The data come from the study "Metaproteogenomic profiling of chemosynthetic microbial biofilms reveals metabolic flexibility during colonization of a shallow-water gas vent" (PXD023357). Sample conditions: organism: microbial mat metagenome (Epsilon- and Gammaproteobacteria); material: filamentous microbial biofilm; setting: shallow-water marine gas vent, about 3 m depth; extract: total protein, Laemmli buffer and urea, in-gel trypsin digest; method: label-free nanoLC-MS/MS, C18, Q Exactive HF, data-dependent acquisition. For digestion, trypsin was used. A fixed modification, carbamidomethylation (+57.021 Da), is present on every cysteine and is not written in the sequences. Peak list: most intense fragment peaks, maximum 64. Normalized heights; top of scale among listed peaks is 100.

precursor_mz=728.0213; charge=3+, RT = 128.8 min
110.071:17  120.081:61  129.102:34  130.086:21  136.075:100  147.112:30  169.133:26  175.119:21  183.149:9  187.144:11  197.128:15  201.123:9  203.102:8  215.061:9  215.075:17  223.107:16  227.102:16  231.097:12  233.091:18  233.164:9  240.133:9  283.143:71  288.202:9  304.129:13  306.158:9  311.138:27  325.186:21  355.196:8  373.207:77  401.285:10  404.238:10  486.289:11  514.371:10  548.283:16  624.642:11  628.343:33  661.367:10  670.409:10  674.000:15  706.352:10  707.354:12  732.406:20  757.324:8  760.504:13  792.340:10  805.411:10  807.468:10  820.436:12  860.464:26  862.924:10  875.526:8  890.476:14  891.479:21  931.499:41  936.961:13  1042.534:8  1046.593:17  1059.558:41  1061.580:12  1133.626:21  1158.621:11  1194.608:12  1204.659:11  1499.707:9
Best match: YFFDEKDMGIEHALLPEK
Assignment confidence: 99%
Modifications: none
Molecular formula: C101H148N22O30S
Monoisotopic mass: 2181.0452 Da
Bonds covered: 9 of 17
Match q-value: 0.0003
Measured neutral mass: 2181.042 Da
Marked peaks: 110.07 (Imm-H); 120.08 (Imm-F); 129.10 (y(1)-H2O); 130.09 (y(1)-NH3); 136.08 (Imm-Y); 147.11 (y(1)); 283.14 (a(2)); 311.14 (b(2)); 355.20 (y(3)-H2O); 373.21 (y(3)); 404.24 (y(7)²⁺); 486.29 (y(4)); 624.64 (y(16)³⁺); 670.41 (y(6)); 792.34 (b(13)²⁺); 805.41 (y(14)²⁺); 807.47 (y(7)); 862.92 (y(15)²⁺)